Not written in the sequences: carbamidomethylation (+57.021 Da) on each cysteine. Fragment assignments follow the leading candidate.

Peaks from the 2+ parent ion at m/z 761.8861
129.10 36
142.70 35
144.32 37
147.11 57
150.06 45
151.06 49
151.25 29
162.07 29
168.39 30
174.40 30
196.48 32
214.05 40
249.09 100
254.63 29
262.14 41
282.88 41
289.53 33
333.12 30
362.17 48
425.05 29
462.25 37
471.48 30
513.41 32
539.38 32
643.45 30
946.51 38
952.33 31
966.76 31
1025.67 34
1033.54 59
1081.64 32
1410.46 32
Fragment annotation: y1+ +K 147.11 | y2+ +D 262.14 | y4+ +TV 462.25 | y8+ 946.51 | y9+ +S 1033.54 | b2+ +TM[Oxidation] 249.09 | b3+ +L 362.17 | y1-H2O+ 129.10
Top hit: TM[Oxidation]LQSEELLTVDK
Confidence in the match: confident
Modified residues: oxidation on M2 | Formula: C64H111N15O25S | Calculated monoisotopic mass: 1521.7596 Da | Error: -1.3 ppm | Share of listed intensity explained: 34% | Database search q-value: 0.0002 | Protein: Envoplakin-like (LOC115575925, A0A671U1W8) | Protein positions: 79-91 | Precursor neutral mass: 1521.758 Da | Order not fixed by the main ion series: T1-M2, E6-L9, T10-V11

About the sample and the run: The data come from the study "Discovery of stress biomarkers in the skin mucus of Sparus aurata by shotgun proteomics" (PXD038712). The sample under study is from Sparus aurata. The sample: material: skin mucus; treatment: hypoxia. Protein digestion was performed with trypsin. Data acquired on Q Exactive.